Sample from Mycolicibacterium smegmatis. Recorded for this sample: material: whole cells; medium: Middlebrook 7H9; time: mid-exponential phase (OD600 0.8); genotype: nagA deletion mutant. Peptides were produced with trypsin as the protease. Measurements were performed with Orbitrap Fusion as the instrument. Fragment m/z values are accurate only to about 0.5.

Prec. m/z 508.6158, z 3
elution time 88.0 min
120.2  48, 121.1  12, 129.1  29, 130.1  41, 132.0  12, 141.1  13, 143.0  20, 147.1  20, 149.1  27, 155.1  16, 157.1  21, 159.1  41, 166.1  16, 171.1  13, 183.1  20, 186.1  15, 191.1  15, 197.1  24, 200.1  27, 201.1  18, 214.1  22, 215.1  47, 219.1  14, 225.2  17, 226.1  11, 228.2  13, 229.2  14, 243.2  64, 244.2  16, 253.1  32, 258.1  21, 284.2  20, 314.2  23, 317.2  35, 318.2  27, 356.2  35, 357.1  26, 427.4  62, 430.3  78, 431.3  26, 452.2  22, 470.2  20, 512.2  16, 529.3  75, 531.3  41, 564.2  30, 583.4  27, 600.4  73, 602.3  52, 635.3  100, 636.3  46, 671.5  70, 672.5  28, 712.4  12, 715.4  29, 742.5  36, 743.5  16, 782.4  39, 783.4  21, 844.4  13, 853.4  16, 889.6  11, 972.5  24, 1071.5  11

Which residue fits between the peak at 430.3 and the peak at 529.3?
Taking the difference yields 99.0, in agreement with valine (V), residue mass 99.1.

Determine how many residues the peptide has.
15 residues long.

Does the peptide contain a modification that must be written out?
None.

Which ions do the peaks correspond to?
y3 +AAR	317.2
y3^2	159.1
y4 +L	430.3
y5 +V	529.3
y6 +A	600.4
y7 +A	671.5
y8 +A	742.5
y9 +F	889.6
b2 +HD	253.1
b5 +PTL	564.2
b6 +A	635.3
b7 +F	782.4
b8 +A	853.4
b8^2	427.4
y1-H2O	157.1
y2-NH3	229.2
y6-NH3	583.4
a2	225.2
imm F	120.2
y4 13C	431.3
b6 13C	636.3
y7 13C	672.5
y8 13C	743.5
b7 13C	783.4

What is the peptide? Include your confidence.
HDPTLAFAAAVLAAR (0.99)